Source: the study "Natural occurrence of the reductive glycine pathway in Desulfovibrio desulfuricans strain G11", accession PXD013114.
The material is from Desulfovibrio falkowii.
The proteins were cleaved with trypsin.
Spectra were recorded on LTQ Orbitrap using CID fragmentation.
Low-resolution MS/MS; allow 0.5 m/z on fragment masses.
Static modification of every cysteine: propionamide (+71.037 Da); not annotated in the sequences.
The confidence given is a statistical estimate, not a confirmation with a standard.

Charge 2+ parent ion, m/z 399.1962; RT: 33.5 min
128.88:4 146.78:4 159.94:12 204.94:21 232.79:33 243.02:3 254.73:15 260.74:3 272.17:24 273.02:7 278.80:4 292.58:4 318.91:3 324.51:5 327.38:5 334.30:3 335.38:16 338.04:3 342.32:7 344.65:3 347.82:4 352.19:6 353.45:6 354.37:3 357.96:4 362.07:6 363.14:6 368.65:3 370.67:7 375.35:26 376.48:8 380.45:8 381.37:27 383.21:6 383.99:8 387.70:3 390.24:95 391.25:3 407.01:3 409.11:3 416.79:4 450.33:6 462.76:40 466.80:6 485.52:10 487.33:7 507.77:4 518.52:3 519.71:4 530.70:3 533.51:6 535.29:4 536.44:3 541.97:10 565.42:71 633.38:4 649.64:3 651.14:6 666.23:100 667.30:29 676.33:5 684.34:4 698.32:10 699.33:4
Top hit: MTDGVFK
Reliability: 0.75
Assigned peaks: {"204.94": "a2", "232.79": "b2", "375.35": "y3-H2O", "376.48": "y3-H2O isotope", "390.24": "precursor-H2O(2+)", "450.33": "y4", "565.42": "y5", "651.14": "b6", "666.23": "y6", "667.30": "y6 isotope"}